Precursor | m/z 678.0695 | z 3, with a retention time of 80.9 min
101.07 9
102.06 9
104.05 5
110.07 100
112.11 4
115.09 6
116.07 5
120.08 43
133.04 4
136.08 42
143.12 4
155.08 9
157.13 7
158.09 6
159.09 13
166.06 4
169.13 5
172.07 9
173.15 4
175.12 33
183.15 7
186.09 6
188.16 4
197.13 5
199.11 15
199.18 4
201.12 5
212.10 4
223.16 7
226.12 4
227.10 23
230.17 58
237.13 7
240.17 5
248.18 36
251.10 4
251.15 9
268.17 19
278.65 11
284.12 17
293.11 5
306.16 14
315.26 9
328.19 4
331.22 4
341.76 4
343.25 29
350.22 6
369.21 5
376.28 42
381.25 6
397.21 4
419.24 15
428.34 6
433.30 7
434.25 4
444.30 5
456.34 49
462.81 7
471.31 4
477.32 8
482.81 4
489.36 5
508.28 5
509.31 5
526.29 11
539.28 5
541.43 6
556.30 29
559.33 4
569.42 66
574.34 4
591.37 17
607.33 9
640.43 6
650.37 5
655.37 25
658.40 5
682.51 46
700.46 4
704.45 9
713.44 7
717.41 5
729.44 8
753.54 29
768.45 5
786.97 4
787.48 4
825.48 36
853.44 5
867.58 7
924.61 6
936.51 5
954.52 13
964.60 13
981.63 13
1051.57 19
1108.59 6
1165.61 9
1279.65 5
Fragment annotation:
110.07 imm(H)
569.42 b3
230.17 whole tag
456.34 b2
682.51 b4
825.48 y7
175.12 y1
753.54 b5
556.30 y4
343.25 b1
655.37 y5
227.10 int. PE
1051.57 y9
284.12 int. GPE
419.24 y3
199.11 int. PE-28
306.16 y2
954.52 y8
964.60 b8-17
981.63 b8
278.65 y4(2+)
526.29 y9(2+)
172.07 int. NG
102.06 imm(E)
1165.61 y11
251.15 int. HI
155.08 int. GP
315.26 a1
223.16 int. HI-28
237.13 int. VH
867.58 b6
1108.59 y10
186.09 int. AN
428.34 a2
158.09 y1-17
350.22 int. LVH
924.61 b7
541.43 a3
768.45 y6
539.28 y4-17
936.51 y8-18
104.05 imm(M)
1279.65 y12
212.10 int. GGP
397.21 int. PEGL
328.19 y5(2+)
Ranked matches: {"[TMT6plex]-LIILANGGPEGLVHIMR": "almost certain, 99%"}
Molecular formula: C89[13C]4H159N24[15N]O23S
Precursor error: +0.0 ppm
Backbone bonds with an ion: 16 of 16
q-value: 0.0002
From protein: Junction plakoglobin a (JUP, I3KRC8)
Species: Oreochromis niloticus
Observed mass: 2031.187 Da
Residues the ladder does not order: none

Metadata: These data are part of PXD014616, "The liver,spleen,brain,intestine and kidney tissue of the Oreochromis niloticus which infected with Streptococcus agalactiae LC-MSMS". The sample is from Oreochromis niloticus niloticus. Digestion enzyme: trypsin. Data were collected with HCD fragmentation on Q Exactive.